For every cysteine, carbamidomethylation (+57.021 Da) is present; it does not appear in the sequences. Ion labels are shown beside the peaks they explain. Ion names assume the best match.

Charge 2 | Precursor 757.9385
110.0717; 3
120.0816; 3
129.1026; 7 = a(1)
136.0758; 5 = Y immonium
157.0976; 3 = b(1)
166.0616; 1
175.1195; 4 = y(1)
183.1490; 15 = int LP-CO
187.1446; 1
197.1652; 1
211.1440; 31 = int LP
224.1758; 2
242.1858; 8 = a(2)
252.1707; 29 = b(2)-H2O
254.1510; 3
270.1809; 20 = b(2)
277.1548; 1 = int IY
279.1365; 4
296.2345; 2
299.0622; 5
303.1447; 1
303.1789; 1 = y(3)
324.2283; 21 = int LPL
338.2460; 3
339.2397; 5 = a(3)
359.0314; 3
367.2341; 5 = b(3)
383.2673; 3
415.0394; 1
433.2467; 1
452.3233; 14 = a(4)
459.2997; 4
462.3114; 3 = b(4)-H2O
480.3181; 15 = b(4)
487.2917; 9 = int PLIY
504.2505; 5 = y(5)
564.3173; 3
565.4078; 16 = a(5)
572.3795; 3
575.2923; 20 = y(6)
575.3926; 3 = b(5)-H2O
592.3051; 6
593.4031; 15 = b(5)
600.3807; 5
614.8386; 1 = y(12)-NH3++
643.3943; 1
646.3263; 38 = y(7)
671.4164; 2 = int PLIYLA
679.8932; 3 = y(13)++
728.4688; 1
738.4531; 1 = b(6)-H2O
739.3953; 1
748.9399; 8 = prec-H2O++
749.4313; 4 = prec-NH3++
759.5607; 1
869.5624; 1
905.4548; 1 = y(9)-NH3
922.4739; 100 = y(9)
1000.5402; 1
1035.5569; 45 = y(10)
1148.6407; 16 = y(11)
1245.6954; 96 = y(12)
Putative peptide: (+27.99)-KLPLIYLAANSGAR
Match probability: 60%
Other possibilities: K(+27.99)LPLIYLAANSGAR, 30%
Too few site-determining ions to place the modification firmly.

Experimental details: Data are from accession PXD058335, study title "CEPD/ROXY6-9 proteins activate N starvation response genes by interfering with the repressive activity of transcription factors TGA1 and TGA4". The sample is from Arabidopsis thaliana. Roots labeled with 150 µM biotin for 1 h; streptavidin bead enrichment of biotinylated proteins, SDS-PAGE in-gel trypsin digest, C18 StageTip cleanup; nanoLC-MS/MS on Q Exactive HF, DDA top10 HCD. Sample details: strain: Col-0; material: root; treatment: biotin 150 µM, 1 h; extract: streptavidin pull-down of biotinylated proteins. Enzyme used for proteolysis: trypsin. Analysis was carried out on Q Exactive HF. The peak lists were processed by MaxQuant, which moves fragments of known charge to their 1+ m/z.